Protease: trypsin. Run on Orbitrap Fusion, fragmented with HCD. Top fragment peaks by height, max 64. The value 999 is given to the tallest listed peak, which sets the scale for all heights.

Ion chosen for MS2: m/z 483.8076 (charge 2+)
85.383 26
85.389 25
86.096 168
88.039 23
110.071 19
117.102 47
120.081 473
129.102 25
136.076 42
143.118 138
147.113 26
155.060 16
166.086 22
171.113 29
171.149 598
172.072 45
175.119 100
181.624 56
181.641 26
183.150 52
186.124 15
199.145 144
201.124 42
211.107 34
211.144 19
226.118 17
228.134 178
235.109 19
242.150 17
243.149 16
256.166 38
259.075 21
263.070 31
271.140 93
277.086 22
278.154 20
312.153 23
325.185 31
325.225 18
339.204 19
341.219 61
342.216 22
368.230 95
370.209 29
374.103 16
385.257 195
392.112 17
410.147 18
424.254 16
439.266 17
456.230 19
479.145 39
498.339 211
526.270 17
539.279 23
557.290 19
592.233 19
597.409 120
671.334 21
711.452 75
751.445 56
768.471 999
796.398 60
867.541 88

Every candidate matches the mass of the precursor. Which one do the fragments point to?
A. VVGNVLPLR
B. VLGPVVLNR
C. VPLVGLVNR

A, that is, VVGNVLPLR. Matches (b and y ions) = 10 for A, 2 for B and 2 for C.

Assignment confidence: almost certain, 99%
Labelled peaks:
immonium L/I: 86.096
a2: 171.149
GN internal: 172.072
y1: 175.119
LP-CO internal: 183.150
b2: 199.145
LP internal: 211.144
b3: 256.166
VGN internal: 271.140
a4: 342.216
y3-NH3: 368.230
b4: 370.209
y3: 385.257
NVLP internal: 424.254
y4: 498.339
y5: 597.409
y6: 711.452
y7-NH3: 751.445
y7: 768.471
y8: 867.541